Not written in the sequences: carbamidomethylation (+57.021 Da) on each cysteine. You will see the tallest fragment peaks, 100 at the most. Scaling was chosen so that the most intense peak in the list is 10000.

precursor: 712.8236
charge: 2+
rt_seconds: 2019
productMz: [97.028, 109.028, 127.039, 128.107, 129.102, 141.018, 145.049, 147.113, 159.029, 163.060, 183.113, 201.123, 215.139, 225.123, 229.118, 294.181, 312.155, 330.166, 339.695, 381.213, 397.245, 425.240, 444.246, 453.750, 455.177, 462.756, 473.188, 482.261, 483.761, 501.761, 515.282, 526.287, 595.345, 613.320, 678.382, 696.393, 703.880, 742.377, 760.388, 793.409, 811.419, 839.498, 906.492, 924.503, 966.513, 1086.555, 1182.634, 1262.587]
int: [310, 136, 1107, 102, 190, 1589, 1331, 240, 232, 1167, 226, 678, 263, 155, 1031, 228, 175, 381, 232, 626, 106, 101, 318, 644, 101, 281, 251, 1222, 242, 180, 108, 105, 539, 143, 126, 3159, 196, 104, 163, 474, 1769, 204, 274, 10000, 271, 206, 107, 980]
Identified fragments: {"y1": 147.113, "b2": 229.118, "b5": 526.287, "y1-H2O": 129.102, "a2": 201.123}
Putative peptide: LDSIPTDEYDEK (confidence 90%)
Modified residues: none
Chemical formula: C61H93N13O26
Theoretical neutral mass: 1423.6355 Da
Precursor mass error: -2.0 ppm
Matched intensity: 7%
Backbone bonds with an ion: 3 of 11
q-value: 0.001

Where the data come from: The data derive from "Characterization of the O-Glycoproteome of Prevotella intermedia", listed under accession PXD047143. Sample: Prevotella intermedia ATCC 25611 = DSM 20706. Protease: trypsin. MS used: Orbitrap Fusion Lumos.